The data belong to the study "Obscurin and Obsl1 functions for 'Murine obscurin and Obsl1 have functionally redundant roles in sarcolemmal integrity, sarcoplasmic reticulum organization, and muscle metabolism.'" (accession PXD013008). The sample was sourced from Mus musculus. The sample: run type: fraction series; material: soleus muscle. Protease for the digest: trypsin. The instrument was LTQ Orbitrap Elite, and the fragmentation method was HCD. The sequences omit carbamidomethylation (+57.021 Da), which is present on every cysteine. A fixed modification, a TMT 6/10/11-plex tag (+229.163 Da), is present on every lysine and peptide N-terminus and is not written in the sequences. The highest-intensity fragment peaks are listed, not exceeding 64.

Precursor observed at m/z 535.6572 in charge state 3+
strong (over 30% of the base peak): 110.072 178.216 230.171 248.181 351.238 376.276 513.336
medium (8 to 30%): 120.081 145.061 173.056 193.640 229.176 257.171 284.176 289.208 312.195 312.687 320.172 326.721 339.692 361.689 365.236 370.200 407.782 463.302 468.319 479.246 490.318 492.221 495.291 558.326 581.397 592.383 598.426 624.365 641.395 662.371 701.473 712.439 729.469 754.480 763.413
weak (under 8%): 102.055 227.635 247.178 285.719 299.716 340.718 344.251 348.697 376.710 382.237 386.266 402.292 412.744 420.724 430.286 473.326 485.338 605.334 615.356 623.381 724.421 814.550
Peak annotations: y1 at 376.28, y2 at 490.32, y3 at 605.33, y4 at 662.37, y5 at 763.41, b1 at 386.27, b1 2+ at 193.64, b2 at 485.34, b3 at 598.43, b3 2+ at 299.72, b4 at 729.47, b4 2+ at 365.24, b8 2+ at 558.33, b9 2+ at 615.36, b2-NH3 at 468.32, b3-NH3 at 581.40, b4-NH3 at 712.44, b6-H2O 2+ at 463.30, a4 at 701.47, intact tag at 230.17
Ranked matches:
1. RVIMITGDNK (secure)
Modified residues: only the fixed ones | Theoretical neutral mass: 1603.9485 Da | Mass error: +0.8 ppm | Cleavages seen: 9 of 9 | Measured neutral mass: 1603.950 Da | Peptide ends: one end was not made by the enzyme | Residues whose order the peaks leave open: none